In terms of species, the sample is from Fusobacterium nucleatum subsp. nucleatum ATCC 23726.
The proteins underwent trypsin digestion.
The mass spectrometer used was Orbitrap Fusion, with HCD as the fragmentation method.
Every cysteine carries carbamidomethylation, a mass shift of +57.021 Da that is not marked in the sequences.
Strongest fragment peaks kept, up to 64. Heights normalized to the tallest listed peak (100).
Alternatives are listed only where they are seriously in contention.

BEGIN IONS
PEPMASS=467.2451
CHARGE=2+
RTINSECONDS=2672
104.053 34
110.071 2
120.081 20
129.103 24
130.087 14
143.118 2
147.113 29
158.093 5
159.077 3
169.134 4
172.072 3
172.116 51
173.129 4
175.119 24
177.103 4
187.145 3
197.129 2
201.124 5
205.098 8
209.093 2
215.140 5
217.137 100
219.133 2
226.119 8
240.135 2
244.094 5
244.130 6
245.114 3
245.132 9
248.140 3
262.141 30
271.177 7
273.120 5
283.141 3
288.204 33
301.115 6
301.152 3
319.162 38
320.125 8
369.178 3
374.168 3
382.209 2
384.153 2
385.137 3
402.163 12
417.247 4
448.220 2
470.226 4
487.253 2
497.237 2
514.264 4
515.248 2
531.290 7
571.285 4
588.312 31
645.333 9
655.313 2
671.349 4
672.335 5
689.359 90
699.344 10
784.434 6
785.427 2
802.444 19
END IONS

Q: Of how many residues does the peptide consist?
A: 8 amino acid residues.

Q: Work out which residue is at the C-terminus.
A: The residue is arginine (R).

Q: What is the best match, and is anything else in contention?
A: MLTGNEIR
Match confidence: high

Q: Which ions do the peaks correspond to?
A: 175.119 -> y(1) | 288.204 -> y(2) | 417.247 -> y(3) | 531.290 -> y(4) | 588.312 -> y(5) | 689.359 -> y(6) | 802.444 -> y(7) | 245.132 -> b(2) | 158.093 -> y(1)-17 | 271.177 -> y(2)-17 | 514.264 -> y(4)-17 | 571.285 -> y(5)-17 | 671.349 -> y(6)-18 | 672.335 -> y(6)-17 | 784.434 -> y(7)-18 | 217.137 -> a(2) | 159.077 -> internal-TG | 172.072 -> internal-GN | 187.145 -> internal-LT-28 | 197.129 -> internal-LT-18 | 215.140 -> internal-LT | 244.094 -> internal-NE | 273.120 -> internal-TGN | 301.115 -> internal-GNE | 402.163 -> internal-TGNE | 104.053 -> imm M

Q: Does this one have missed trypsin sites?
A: Missed sites: 0.

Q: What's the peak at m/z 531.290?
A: m/z 531.290 is due to y(4), that is, the last 4 residues (NEIR), charge 1+.

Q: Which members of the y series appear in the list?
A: y1, y2, y3, y4, y5, y6 and y7.

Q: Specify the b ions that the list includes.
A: b2.